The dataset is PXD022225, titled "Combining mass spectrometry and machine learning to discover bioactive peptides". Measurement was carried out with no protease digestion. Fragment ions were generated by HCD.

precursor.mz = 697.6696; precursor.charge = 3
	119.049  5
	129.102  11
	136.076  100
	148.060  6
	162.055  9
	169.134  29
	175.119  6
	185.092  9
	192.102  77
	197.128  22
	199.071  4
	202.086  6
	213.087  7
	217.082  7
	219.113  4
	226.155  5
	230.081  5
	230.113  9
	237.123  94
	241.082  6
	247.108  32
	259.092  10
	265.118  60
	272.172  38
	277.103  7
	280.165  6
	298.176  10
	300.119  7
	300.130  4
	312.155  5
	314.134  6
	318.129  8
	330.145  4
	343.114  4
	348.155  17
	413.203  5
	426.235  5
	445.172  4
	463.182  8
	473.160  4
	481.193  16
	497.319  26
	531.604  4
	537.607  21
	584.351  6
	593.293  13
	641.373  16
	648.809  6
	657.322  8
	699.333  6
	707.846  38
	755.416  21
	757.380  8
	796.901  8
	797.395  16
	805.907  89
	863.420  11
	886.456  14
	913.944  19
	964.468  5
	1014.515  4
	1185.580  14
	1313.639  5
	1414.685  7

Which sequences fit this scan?
YTTDPVTQGNQMNGSPKPR, 0.99

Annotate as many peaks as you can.
136.076 immonium Y, 169.134 internal PV-CO, 175.119 y1, 185.092 internal SP, 197.128 internal PV, 199.071 internal TD-H2O, 213.087 internal DP, 217.082 internal TD, 226.155 internal PK, 230.113 internal TQ, 237.123 a2, 247.108 b2-H2O, 265.118 b2, 272.172 y2, 280.165 internal PVT-H2O, 298.176 internal PVT, 300.119 internal TTD-H2O, 300.130 internal QGN, 312.155 internal DPV, 314.134 internal TDP, 318.129 internal TTD, 348.155 b3-H2O, 413.203 internal TDPV, 426.235 internal PVTQ, 463.182 b4-H2O, 481.193 b4, 497.319 y4, 584.351 y5, 593.293 y11(2+), 641.373 y6, 648.809 y12-NH3(2+), 657.322 y12(2+), 699.333 y13-NH3(2+), 707.846 y13(2+), 755.416 y7, 757.380 y14(2+), 796.901 y15-H2O(2+), 797.395 y15-NH3(2+), 805.907 y15(2+), 863.420 y16(2+), 886.456 y8, 913.944 y17(2+), 964.468 y18(2+), 1014.515 y9, 1185.580 y11, 1313.639 y12, 1414.685 y13

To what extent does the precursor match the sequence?
The m/z should be 697.6690 in theory, so the error is +0.9 ppm.

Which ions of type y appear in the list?
y1, y2, y4, y5, y6, y7, y8, y9, y11, y12, y13, y14, y15, y16, y17 and y18.